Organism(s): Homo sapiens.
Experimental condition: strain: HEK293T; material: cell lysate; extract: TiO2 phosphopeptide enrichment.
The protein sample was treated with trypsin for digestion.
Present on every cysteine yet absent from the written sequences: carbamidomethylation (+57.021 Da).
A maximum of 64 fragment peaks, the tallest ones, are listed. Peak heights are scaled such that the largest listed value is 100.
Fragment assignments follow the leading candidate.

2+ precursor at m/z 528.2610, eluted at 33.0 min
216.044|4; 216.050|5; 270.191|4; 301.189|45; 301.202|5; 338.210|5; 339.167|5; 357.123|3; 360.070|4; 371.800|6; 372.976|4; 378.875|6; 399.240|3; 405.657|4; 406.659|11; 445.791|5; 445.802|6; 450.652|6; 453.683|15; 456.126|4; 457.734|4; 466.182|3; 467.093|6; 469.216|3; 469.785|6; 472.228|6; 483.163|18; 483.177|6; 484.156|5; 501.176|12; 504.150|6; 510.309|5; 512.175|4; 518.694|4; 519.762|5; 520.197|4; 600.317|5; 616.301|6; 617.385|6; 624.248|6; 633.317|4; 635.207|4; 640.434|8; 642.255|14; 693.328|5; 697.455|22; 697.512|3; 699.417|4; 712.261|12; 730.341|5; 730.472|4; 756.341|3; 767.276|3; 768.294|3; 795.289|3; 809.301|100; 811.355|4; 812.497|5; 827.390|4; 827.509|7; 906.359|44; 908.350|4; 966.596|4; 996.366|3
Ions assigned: 301.189 (y3+ +PGK); 640.434 (y6+ +IIL); 697.455 (y7+ +G); 812.497 (y8+ +D); 642.255 (b5+); 624.248 (b5-H2O+); 216.044 (a1+)
Putative peptide: Y(ph)DGIILPGK (prob. 0.98)
Molecular formula: C46H75N10O16P; Calculated mass: 1054.5100 Da; Intensity explained: 19%; From protein: Large ribosomal subunit protein uL5 (RPL11, P62913); Organism: Homo sapiens; Observed mass: 1054.507 Da; Order not fixed by the main ion series: P7-K9